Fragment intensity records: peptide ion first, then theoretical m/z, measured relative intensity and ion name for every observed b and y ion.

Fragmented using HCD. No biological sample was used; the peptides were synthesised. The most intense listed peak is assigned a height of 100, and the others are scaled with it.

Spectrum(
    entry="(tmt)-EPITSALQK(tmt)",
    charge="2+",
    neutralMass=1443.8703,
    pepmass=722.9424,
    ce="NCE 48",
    mass=[359.213, 376.276, 456.266, 504.334, 569.350, 617.418, 670.397, 688.456, 757.429, 775.488, 828.466, 876.535, 1086.672],
    y=[100, 41, 31, 21, 10, 9, 6, 4, 8, 5, 4, 4, 1],
    assignment=["b1", "y1", "b2", "y2", "b3", "y3", "b4", "y4", "b5", "y5", "b6", "y6", "y8"]
)

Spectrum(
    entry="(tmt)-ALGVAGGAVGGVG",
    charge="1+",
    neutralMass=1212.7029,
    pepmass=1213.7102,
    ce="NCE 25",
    mass=[301.207, 388.219, 414.291, 471.313, 570.381, 573.299, 641.418, 644.336, 698.440, 743.405, 755.461, 800.426, 826.498, 913.510, 925.567, 982.588, 1039.610, 1138.678],
    y=[10, 2, 21, 13, 55, 2, 60, 6, 22, 2, 21, 6, 64, 9, 100, 28, 25, 60],
    assignment=["b1", "y5", "b2", "b3", "b4", "y8", "b5", "y9", "b6", "y10", "b7", "y11", "b8", "y12", "b9", "b10", "b11", "b12"]
)

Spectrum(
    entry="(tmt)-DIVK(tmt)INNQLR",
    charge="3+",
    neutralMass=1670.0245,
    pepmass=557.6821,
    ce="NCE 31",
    mass=[175.119, 288.203, 345.197, 457.807, 458.281, 514.349, 530.305, 557.350, 557.848, 571.371, 607.383, 628.392, 644.347, 663.925, 692.422, 748.964],
    y=[12, 2, 5, 14, 3, 9, 2, 100, 38, 10, 7, 10, 3, 18, 27, 19],
    assignment=["y1", "y2", "b1", "b4^2", "b2", "b5^2", "y4", "b3", "y7^2", "b6^2", "y8^2", "b7^2", "y5", "y9^2", "b8^2", "b9^2"]
)

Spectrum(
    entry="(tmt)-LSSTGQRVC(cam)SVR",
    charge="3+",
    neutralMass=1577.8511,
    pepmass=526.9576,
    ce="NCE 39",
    mass=[175.119, 261.129, 274.187, 343.254, 361.219, 388.713, 430.286, 480.277, 481.253, 517.318, 521.250, 529.811, 531.777, 575.293, 609.827, 618.366, 618.809, 620.318, 653.343, 702.877, 803.446, 1149.579],
    y=[100, 3, 7, 16, 18, 4, 17, 24, 6, 32, 43, 8, 5, 7, 24, 24, 43, 45, 63, 37, 9, 2],
    assignment=["y1", "y4^2", "y2", "b1", "y3", "y6^2", "b2", "b7^2", "y8^2", "b3", "y4", "b8^2", "y9^2", "y10^2", "b9^2", "b4", "y11^2", "y5", "b10^2", "b11^2", "b6", "y10"]
)

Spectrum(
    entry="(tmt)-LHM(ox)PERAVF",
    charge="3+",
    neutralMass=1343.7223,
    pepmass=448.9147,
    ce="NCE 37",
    mass=[166.086, 240.660, 265.155, 314.178, 343.254, 359.698, 480.313, 492.293, 505.276, 621.336, 627.349, 718.388, 865.424],
    y=[17, 39, 1, 3, 72, 5, 81, 10, 4, 12, 4, 100, 1],
    assignment=["y1", "b2^2", "y2", "b3^2", "b1", "y6^2", "b2", "y4", "b6^2", "y5", "b3", "y6", "y7"]
)

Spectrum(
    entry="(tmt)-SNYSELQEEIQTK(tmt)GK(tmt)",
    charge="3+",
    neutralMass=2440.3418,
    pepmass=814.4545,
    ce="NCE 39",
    mass=[317.202, 376.276, 395.781, 431.245, 433.297, 446.305, 510.334, 566.876, 594.308, 631.398, 681.341, 695.919, 759.948, 790.555, 810.383, 816.490, 881.012, 891.603, 923.467, 1006.059, 1019.661, 1033.544, 1051.526, 1063.081, 1132.745, 1180.568, 1261.788, 1309.611, 1390.831, 1422.695],
    y=[34, 26, 9, 49, 65, 16, 20, 20, 39, 15, 31, 8, 9, 19, 100, 10, 3, 30, 42, 4, 18, 2, 22, 3, 7, 12, 6, 12, 4, 5],
    assignment=["b1", "y1", "y3^2", "b2", "y2", "y4^2", "y5^2", "y6^2", "b3", "y7^2", "b4", "y8^2", "y9^2", "y3", "b5", "y10^2", "y11^2", "y4", "b6", "y13^2", "y5", "b14^2", "b7", "y14^2", "y6", "b8", "y7", "b9", "y8", "b10"]
)

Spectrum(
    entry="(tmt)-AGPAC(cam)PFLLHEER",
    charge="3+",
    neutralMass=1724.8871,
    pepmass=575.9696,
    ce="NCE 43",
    mass=[120.081, 175.119, 285.635, 301.207, 304.162, 358.229, 433.204, 455.282, 526.319, 570.263, 683.347, 686.349, 796.431, 930.471, 943.500, 1040.552],
    y=[8, 27, 7, 26, 26, 100, 10, 14, 67, 19, 20, 37, 13, 3, 6, 7],
    assignment=["imm. F", "y1", "y4^2", "b1", "y2", "b2", "y3", "b3", "b4", "y4", "y5", "b5", "y6", "b7", "y7", "y8"]
)

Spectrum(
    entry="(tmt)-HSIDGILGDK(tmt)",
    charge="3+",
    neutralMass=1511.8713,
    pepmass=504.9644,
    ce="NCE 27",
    mass=[284.176, 331.208, 341.690, 367.229, 370.200, 376.276, 426.742, 454.261, 483.285, 491.303, 511.795, 530.316, 548.324, 567.345, 569.309, 661.408, 682.372, 739.394, 852.478],
    y=[1, 17, 7, 2, 61, 17, 35, 2, 8, 20, 3, 2, 100, 4, 1, 31, 4, 32, 28],
    assignment=["b3^2", "y4^2", "b4^2", "b1", "b5^2", "y1", "b6^2", "b2", "b7^2", "y2", "b8^2", "y8^2", "y3", "b3", "b9^2", "y4", "b4", "b5", "b6"]
)

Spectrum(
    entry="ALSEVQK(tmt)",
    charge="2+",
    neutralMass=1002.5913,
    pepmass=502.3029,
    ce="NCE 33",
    mass=[185.128, 272.160, 376.276, 401.203, 504.334, 603.403, 732.445, 819.477],
    y=[22, 11, 56, 9, 100, 54, 13, 39],
    assignment=["b2", "b3", "y1", "b4", "y2", "y3", "y4", "y5"]
)

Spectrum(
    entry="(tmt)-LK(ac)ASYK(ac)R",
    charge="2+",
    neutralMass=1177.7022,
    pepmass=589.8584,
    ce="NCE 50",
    mass=[175.119, 343.254, 345.224, 508.288, 513.360, 584.397, 595.320, 666.357, 671.429, 836.462],
    y=[100, 54, 8, 6, 59, 27, 4, 3, 13, 3],
    assignment=["y1", "b1", "y2", "y3", "b2", "b3", "y4", "y5", "b4", "y6"]
)

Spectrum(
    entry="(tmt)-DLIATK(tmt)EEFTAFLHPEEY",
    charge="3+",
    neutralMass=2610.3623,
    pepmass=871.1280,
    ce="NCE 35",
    mass=[182.081, 311.124, 345.197, 440.166, 458.281, 537.219, 550.858, 571.365, 615.379, 642.402, 674.278, 679.900, 743.450, 753.434, 803.958, 839.477, 913.011, 969.553, 1038.083, 1229.751],
    y=[11, 5, 25, 2, 11, 42, 8, 12, 14, 8, 5, 30, 3, 24, 40, 100, 91, 43, 8, 2],
    assignment=["y1", "y2", "b1", "y3", "b2", "y4", "b6^2", "b3", "b7^2", "b4", "y5", "b8^2", "b5", "b9^2", "b10^2", "b11^2", "b12^2", "b13^2", "b14^2", "b7"]
)